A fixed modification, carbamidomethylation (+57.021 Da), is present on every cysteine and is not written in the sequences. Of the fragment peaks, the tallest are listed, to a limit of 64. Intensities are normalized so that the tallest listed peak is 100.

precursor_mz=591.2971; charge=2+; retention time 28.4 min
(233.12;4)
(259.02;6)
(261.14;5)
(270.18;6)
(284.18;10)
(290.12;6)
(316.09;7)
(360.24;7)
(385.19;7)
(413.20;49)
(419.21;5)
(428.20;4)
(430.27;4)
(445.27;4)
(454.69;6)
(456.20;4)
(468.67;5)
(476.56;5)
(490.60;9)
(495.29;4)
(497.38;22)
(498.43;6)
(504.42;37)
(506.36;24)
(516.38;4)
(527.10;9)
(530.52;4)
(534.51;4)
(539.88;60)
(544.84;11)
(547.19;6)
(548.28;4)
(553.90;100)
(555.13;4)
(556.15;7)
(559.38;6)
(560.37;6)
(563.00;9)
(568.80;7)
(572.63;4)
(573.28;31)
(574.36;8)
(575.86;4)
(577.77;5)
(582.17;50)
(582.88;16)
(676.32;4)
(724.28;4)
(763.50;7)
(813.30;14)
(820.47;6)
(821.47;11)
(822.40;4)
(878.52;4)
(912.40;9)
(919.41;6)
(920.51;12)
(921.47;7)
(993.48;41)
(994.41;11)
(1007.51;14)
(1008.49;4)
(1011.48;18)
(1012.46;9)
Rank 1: AVVVHAGEDDLG (firm, 99%)
Mods: none; Theoretical neutral mass: 1180.5724 Da; Precursor error: +6.1 ppm; Intensity explained: 42%; Cleavages seen: 8 of 11; Specificity: one end was not made by the enzyme; Order not fixed by the main ion series: A1-V2, A6-E8
Identified fragments:
m/z 553.90: b11++
m/z 582.17: p-H2O++
m/z 993.48: b10
m/z 506.36: b5
m/z 497.38: b10++ or y10-H2O++
m/z 1011.48: y10
m/z 813.30: y8
m/z 994.41: b10 isotope
m/z 912.40: y9
m/z 1012.46: y10 isotope
m/z 763.50: b8
m/z 559.38: b6-H2O
m/z 270.18: b3
m/z 419.21: y4
m/z 878.52: b9
m/z 676.32: y7

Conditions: Sample conditions: run type: standard; material: synthetic tryptic peptide pool. Fragmentation was carried out by CID, with Orbitrap Fusion ETD as the instrument. Fragment m/z values are accurate only to about 0.5. The peptides are synthetic standards.